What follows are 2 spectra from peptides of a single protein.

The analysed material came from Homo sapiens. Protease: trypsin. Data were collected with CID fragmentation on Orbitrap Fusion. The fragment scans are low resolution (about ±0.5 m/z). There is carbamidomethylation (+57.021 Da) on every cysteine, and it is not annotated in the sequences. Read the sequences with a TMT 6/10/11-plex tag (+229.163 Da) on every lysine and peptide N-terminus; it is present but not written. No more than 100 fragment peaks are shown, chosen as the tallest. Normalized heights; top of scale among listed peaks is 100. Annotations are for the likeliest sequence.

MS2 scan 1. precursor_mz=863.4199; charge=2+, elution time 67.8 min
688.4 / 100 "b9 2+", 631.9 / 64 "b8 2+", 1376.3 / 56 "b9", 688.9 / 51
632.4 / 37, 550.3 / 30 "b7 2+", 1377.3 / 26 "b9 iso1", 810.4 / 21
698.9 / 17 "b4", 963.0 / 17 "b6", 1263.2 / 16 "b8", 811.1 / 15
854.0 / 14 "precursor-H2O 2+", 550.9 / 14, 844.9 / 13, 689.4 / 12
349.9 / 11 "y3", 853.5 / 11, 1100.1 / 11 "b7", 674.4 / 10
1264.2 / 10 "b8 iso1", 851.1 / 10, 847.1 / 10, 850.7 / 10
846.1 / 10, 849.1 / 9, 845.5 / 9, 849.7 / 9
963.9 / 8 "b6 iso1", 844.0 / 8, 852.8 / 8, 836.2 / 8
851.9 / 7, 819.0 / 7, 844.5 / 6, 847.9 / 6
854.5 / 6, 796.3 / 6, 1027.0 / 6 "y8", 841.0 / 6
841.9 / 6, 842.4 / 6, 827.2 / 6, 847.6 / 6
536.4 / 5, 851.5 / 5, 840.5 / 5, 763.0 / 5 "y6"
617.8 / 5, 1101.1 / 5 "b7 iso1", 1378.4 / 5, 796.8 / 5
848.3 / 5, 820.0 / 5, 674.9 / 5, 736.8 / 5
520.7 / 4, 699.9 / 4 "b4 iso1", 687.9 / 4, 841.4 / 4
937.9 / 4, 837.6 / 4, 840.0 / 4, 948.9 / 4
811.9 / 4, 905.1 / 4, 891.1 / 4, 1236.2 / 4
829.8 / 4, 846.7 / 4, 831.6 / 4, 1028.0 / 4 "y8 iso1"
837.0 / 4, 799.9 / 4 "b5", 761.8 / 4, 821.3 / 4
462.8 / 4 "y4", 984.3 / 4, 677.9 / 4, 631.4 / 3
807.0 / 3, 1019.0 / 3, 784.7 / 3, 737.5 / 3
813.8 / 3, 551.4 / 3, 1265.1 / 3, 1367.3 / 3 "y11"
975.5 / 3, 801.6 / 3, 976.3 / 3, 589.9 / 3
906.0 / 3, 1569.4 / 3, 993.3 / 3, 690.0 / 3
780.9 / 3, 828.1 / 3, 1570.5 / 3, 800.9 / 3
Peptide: EPQDTYHYLPFS, probability 95%

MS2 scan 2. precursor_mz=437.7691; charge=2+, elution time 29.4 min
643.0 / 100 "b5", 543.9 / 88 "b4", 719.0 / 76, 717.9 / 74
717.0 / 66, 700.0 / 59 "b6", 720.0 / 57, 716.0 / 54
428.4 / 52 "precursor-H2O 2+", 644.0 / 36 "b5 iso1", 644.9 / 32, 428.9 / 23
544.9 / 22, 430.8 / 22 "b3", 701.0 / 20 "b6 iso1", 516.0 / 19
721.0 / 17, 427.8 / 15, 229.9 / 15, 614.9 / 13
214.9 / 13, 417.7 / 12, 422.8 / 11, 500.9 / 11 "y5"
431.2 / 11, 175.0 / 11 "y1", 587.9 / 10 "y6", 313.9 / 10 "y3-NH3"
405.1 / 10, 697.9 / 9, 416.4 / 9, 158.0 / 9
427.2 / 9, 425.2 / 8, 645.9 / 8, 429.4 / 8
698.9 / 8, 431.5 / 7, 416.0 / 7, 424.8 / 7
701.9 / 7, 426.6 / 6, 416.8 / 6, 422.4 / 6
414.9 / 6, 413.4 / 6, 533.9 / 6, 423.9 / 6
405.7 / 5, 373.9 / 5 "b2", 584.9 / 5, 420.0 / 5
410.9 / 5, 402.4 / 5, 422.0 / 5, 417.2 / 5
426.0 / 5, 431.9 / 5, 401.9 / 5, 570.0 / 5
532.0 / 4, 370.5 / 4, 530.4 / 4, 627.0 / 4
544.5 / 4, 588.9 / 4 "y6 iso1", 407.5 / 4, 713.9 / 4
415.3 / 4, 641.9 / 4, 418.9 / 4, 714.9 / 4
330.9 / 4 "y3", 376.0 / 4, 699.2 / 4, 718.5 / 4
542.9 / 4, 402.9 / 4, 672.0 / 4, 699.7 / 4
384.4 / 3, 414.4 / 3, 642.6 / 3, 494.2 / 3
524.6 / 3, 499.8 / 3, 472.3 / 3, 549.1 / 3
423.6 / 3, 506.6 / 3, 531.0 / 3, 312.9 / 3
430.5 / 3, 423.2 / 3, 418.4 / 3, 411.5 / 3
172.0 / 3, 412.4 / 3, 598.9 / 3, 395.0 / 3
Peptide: GSGLVGR, probability 90%

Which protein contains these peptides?
Clusterin (CLU, P10909).

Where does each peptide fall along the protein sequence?
GSGLVGR (132-138), EPQDTYHYLPFS (199-210).

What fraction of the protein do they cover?
Sequence coverage is 4% (19 of 449 residues).